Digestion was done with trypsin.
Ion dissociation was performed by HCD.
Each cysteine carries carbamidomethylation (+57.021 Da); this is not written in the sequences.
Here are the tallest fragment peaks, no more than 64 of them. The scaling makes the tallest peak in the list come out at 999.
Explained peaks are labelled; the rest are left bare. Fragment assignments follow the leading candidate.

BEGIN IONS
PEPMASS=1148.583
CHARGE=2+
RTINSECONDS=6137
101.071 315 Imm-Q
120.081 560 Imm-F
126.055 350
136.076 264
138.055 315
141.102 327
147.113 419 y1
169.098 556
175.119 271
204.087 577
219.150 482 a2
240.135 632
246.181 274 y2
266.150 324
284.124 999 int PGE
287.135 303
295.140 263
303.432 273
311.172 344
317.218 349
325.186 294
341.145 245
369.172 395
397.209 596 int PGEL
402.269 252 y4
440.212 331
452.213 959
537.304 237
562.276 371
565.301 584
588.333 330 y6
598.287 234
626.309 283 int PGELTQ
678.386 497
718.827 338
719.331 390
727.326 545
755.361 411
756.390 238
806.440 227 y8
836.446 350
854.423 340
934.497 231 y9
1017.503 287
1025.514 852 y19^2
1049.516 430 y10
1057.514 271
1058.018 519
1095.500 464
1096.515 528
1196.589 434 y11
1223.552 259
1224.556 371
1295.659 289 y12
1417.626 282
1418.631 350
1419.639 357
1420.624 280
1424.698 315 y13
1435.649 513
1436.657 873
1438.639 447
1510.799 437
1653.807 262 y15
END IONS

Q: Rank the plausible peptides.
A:
- FVPGELTQEVFDQAFGEGVVK [99%]